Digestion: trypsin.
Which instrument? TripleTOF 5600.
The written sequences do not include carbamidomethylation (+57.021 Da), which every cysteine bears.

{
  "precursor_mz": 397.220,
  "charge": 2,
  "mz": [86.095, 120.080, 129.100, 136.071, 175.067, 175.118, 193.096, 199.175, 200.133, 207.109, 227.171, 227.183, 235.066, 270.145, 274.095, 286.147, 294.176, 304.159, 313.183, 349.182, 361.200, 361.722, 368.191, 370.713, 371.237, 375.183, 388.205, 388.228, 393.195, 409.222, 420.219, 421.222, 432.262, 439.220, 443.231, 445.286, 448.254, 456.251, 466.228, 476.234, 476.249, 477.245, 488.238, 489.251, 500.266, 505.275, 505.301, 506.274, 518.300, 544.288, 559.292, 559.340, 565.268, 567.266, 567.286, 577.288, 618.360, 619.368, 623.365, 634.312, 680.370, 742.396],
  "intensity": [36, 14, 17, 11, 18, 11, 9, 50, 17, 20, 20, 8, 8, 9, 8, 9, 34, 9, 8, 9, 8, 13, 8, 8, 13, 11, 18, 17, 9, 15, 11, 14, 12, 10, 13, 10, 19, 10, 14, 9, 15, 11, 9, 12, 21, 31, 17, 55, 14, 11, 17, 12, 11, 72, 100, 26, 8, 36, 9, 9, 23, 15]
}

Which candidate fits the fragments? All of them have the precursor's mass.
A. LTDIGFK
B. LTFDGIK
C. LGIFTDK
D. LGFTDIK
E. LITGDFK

Answer: E
b and y ions matched in the spectrum: 3 for A, 1 for B, 1 for C, 1 for D and 6 for E.

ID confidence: probable
Ions assigned: 294.176 [y2], 466.228 [y4], 567.286 [y5], 680.370 [y6], 227.171 [b2], 500.266 [b5], 129.100 [y1-H2O], 388.228 [parent-H2O 2+], 86.095 [L/I immonium], 120.080 [F immonium]